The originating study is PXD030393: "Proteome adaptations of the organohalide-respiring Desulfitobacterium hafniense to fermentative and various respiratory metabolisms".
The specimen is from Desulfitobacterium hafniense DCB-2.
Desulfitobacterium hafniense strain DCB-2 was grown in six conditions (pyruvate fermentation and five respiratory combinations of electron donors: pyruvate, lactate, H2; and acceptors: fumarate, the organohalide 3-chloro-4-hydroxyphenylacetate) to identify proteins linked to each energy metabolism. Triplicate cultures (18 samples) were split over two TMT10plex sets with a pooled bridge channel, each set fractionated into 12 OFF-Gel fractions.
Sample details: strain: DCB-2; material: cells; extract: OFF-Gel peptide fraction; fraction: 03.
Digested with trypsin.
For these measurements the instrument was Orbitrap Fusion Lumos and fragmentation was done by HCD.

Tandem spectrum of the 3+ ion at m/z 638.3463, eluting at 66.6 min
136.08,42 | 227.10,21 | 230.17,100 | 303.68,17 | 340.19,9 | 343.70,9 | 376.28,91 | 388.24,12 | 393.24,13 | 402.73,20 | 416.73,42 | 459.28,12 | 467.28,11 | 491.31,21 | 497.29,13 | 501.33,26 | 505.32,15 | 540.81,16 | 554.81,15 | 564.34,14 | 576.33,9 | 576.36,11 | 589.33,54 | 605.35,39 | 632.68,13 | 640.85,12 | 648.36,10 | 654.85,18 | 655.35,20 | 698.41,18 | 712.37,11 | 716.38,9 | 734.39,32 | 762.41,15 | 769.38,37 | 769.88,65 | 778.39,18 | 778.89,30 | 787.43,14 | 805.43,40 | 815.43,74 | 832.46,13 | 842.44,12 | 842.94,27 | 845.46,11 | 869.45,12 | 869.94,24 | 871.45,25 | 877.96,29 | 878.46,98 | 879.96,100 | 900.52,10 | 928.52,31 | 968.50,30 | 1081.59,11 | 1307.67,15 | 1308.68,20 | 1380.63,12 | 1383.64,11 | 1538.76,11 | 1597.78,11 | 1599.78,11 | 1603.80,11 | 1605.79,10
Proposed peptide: [TMT6plex]-YGRPEIYAENDK[TMT6plex] (99%)
Mods: a TMT 6/10/11-plex tag on the N-terminus and a TMT 6/10/11-plex tag on K12; Chemical formula: C80[13C]8H135N19[15N]2O26; Precursor error: +3.9 ppm; From protein: Putative restriction endonuclease domain-containing protein (Dhaf_0120, B8FZA6); Position in protein: 160-171; Protein's organism: Desulfitobacterium hafniense; Precursor neutral mass: 1912.017 Da; Order not shown by the fragments: G2-R3, P4-E5
Peak identities: tag ion 230.17; y1+ 376.28; b5-NH3+ 815.43; b11++ M+1 769.88; b3-NH3+ 589.33; imm Y 136.08; b5++ 416.73; y5+ 805.43; y3+ 605.35; b11++ 769.38; y4+ 734.39; b6-NH3+ 928.52; y6+ 968.50; y2+ 491.31; int. PE 227.10; b9+ 1308.68; b9++ M+1 655.35; b9++ 654.85; b3++ 303.68; b7++ 554.81; y9+ 1307.67; b1+ 393.24; prec-NH3+++ 632.68; b5+ 832.46; y7+ 1081.59; b4-NH3++ 343.70; y4-H2O+ 716.38; int. PEI 340.19